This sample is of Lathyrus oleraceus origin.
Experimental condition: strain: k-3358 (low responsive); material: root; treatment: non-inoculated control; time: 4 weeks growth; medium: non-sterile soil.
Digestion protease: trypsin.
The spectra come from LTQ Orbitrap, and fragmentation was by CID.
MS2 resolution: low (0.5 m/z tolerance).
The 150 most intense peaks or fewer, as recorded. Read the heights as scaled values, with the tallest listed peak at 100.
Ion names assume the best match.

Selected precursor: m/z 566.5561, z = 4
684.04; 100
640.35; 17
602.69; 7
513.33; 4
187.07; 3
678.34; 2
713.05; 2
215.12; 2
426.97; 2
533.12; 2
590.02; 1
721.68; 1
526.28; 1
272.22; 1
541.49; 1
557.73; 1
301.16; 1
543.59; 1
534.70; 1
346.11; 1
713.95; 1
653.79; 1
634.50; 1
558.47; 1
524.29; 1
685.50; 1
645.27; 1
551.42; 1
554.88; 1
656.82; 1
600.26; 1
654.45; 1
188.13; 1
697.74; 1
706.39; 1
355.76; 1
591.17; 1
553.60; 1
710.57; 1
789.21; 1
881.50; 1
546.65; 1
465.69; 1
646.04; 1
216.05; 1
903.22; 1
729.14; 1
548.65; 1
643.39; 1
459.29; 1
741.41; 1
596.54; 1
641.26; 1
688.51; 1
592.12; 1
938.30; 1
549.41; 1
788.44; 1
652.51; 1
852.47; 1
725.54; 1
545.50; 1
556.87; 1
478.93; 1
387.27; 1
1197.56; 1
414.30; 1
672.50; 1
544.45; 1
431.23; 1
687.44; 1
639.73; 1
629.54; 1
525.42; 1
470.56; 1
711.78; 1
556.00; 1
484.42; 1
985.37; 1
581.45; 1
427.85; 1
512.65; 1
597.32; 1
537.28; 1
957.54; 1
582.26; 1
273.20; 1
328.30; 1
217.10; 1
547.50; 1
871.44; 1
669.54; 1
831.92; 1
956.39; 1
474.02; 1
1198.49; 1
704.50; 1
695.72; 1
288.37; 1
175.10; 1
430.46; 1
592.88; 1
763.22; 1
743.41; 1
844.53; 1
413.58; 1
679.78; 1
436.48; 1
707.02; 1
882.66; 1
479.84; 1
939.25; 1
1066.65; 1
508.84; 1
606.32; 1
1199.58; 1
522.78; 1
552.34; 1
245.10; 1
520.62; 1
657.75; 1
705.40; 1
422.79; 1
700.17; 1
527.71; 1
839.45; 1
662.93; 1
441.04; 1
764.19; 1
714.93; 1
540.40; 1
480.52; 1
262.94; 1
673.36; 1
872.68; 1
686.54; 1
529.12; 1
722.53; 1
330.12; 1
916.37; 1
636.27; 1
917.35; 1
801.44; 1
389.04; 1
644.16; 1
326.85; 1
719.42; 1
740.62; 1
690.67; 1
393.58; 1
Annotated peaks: y17(3+) 684.04; y15(3+) 602.69; a2 187.07; b2 215.12
Assignment: TLMLNDRIQNPDSLQHVLR
Chance of being right: 90%
Modifications: none | Chemical formula: C96H163N31O30S | Theoretical neutral mass: 2262.1903 Da | Intensity explained: 65% | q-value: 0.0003